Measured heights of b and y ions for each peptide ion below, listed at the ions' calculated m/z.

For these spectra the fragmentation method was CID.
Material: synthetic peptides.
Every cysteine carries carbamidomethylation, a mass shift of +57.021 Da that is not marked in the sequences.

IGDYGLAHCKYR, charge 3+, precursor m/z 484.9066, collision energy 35
670.31: 1000 y11(2+)
641.80: 448 y10(2+)
584.29: 190 y9(2+)
502.76: 137 y8(2+)
286.14: 36 b3
171.11: 32 b2
417.71: 25 y6(2+)
474.25: 20 y7(2+)
466.28: 19 y3
449.20: 16 b4
626.31: 14 y4
382.19: 13 y5(2+)
313.66: 11 y4(2+)
619.31: 7 b6
506.22: 6 b5
690.35: 6 b7
338.18: 5 y2
414.21: 5 b8(2+)
763.37: 4 y5
175.12: 4 y1
827.40: 4 b8
639.80: 3 b11(2+)
834.40: 3 y6
558.27: 1 b10(2+)
494.22: 1 b9(2+)
1004.51: 1 y8
987.44: 1 b9
947.49: 1 y7
169.59: 1 y2(2+)

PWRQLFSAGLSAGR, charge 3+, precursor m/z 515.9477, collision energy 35
560.32: 1000 y6
390.21: 797 y4
718.38: 490 y8
493.76: 473 b8(2+)
631.35: 403 y7
414.73: 397 b6(2+)
503.29: 353 y5
578.82: 305 b10(2+)
724.89: 199 y13(2+)
458.25: 193 b7(2+)
303.18: 189 y3
622.33: 176 b11(2+)
440.24: 148 b3
341.20: 148 b5(2+)
828.45: 141 b6
522.27: 116 b9(2+)
681.38: 102 b5
865.45: 81 y9
915.48: 80 b7
175.12: 72 y1
1043.54: 60 b9
284.14: 54 b2
359.70: 54 y8(2+)
568.30: 52 b4
232.14: 46 y2
433.23: 37 y9(2+)
316.18: 32 y7(2+)
986.52: 32 b8
686.36: 25 b13(2+)
252.15: 25 y5(2+)
489.77: 23 y10(2+)
280.66: 14 y6(2+)
1156.63: 13 b10
195.61: 10 y4(2+)
220.62: 9 b3(2+)
553.80: 8 y11(2+)
978.54: 4 y10
1106.60: 2 y11
152.09: 1 y3(2+)

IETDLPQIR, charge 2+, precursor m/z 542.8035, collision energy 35
842.47: 1000 y7
513.31: 635 y4
243.13: 336 b2
572.29: 302 b5
741.43: 143 y6
626.40: 136 y5
459.21: 95 b4
344.18: 59 b3
910.49: 52 b8
421.74: 52 y7(2+)
971.52: 26 y8
486.26: 24 y8(2+)
288.20: 16 y2
175.12: 15 y1
416.26: 15 y3
797.40: 10 b7
669.35: 9 b6
313.70: 2 y5(2+)
257.16: 2 y4(2+)
371.22: 1 y6(2+)

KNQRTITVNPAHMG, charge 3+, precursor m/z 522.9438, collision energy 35
719.86: 1000 y13(2+)
612.35: 521 b11(2+)
680.88: 502 b12(2+)
512.23: 318 y5
471.28: 222 b8(2+)
746.40: 180 b13(2+)
626.27: 174 y6
344.14: 109 y3
725.34: 97 y7
421.75: 90 b7(2+)
598.81: 89 y11(2+)
371.20: 87 b3
371.22: 87 b6(2+)
826.39: 72 y8
207.08: 69 y2
576.83: 59 b10(2+)
470.24: 55 y9(2+)
528.30: 46 b9(2+)
243.15: 44 b2
628.35: 43 b5
415.18: 38 y4
413.70: 29 y8(2+)
741.44: 27 b6
313.64: 27 y6(2+)
363.17: 25 y7(2+)
256.62: 17 y5(2+)
941.55: 16 b8
208.09: 14 y4(2+)
1223.69: 13 b11
186.11: 12 b3(2+)
264.16: 12 b4(2+)
939.47: 11 y9
1055.60: 9 b9
842.48: 8 b7
527.30: 8 b4
1196.62: 1 y11